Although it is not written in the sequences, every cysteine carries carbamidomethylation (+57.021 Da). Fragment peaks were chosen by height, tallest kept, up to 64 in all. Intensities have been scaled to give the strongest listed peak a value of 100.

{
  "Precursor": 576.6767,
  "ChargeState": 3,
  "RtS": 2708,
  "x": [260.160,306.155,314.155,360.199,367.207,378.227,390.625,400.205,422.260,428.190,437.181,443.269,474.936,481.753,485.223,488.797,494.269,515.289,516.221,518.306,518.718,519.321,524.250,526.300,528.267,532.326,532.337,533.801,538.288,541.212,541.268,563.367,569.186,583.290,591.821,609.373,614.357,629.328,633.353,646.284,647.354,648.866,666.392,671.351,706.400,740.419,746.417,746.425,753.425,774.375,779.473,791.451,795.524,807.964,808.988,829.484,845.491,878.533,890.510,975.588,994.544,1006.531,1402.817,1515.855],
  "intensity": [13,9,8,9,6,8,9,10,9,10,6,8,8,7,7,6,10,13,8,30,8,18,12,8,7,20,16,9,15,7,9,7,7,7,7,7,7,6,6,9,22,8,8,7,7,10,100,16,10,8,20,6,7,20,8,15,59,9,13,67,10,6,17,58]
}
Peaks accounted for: 538.288: y4, 779.473: y6, 878.533: y7, 975.588: y8, 1515.855: y13, 807.964: y14^2+, 526.300: b5, 753.425: b7, 791.451: b14^2+, 428.190: NAQN internal
Assignment: LVNAQNLPVIKDYLK
How sure: 99%
Theoretical neutral mass: 1726.9982 Da
Error: +5.8 ppm
Share of listed intensity explained: 25%
Probably mixed in: SAFVVEPFVR, charge 2, m/z 575.82; its peaks: 518.306: y4, 647.354: y5, 746.417: y6, 845.491: y7

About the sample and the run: Organism(s): Chryseobacterium nematophagum. Experimental condition: material: culture supernatant (secreted proteins); genotype: wild type; time: overnight culture; extract: TCA precipitation. The proteins underwent trypsin digestion. Instrument = timsTOF HT.